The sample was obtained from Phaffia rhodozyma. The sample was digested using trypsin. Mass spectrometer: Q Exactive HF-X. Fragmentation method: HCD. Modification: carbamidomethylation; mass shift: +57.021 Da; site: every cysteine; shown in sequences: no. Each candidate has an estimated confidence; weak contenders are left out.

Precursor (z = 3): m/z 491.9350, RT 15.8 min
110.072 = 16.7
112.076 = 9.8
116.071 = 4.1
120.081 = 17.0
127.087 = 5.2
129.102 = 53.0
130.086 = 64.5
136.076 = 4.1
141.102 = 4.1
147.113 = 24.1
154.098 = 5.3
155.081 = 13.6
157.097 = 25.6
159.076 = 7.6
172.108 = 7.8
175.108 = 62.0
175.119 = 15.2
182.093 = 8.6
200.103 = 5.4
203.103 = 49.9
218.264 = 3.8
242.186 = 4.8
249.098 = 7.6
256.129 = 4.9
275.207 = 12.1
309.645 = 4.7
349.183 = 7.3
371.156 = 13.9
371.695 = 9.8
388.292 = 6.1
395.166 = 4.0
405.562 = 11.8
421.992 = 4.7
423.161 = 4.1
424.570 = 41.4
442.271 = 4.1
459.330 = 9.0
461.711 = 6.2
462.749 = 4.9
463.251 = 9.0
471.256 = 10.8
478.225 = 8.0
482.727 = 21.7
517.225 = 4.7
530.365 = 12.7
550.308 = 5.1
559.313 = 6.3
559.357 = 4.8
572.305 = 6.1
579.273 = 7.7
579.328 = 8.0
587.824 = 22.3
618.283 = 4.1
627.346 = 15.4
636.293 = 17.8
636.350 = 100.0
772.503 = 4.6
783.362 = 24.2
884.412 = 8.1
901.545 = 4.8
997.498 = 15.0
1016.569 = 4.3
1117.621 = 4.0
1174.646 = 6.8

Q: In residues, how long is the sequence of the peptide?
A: 13 residues in total.

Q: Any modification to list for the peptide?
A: Yes. Modification list: a diglycine remnant of ubiquitin on K8.

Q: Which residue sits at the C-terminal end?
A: Lysine (K)

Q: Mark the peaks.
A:
147.113: y1 +K
275.207: y2 +K
388.292: y3 +L
459.330: y4 +A
530.365: y5 +A
772.503: y6 +K(gg)
901.545: y7 +E
1016.569: y8 +D
1117.621: y9 +T
559.313: y9++
1174.646: y10 +G
587.824: y10++
636.350: y11++ +P
424.570: y11+++
203.103: b2 +TT
129.102: y1-H2O
130.086: y1-NH3
442.271: y7-H2O++
550.308: y9-H2O++
627.346: y11-H2O++
175.108: a2
127.087: internal PG-CO
155.081: internal PG
159.076: internal GT
242.186: internal LK
256.129: internal TPG
371.156: internal PGTD

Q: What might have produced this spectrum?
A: TTPGTDEK(gg)AALKK (confident)